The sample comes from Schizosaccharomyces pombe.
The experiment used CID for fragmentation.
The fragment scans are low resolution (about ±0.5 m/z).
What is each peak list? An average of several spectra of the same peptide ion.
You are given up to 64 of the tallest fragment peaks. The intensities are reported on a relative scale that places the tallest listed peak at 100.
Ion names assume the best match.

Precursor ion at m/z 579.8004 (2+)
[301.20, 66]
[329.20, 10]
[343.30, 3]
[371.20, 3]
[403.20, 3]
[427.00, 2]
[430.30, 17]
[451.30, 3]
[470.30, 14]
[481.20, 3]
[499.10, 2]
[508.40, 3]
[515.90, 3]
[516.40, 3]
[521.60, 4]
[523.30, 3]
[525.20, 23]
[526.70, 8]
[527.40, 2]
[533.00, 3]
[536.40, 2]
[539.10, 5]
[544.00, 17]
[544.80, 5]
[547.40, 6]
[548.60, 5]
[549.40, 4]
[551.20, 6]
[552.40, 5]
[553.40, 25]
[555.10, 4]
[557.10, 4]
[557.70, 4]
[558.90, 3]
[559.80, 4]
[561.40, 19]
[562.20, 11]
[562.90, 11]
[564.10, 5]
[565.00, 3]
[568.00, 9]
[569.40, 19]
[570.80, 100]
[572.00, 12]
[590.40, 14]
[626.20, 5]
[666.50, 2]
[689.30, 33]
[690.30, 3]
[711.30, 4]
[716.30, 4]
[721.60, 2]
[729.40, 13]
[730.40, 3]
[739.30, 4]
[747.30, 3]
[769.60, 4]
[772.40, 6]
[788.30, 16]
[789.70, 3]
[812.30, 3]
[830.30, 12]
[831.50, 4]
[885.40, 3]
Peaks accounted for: 329.20 is y3 +PGR | 430.30 is y4 +T | 590.40 is y5 +C(cam) | 689.30 is y6 +V | 788.30 is y7 +V | 371.20 is b4 | 470.30 is b5 +V | 569.40 is b6 +V | 729.40 is b7 +C(cam) | 830.30 is b8 +T | 711.30 is b7-H2O | 343.30 is a4 | 570.80 is precursor-H2O(2+) | 690.30 is y6 13C | 730.40 is b7 13C
Candidate sequences: {"GAEIVVC(cam)TPGR": "99%"}
Mods: carbamidomethylation on C7
Theoretical neutral mass: 1157.5863 Da
Share of listed intensity explained: 44%
Protein match: Pre-mRNA-processing ATP-dependent RNA helicase prp11 (prp11, Q9P7C7)
Location: 541-551
Residues whose order the peaks leave open: G1-I4, P9-R11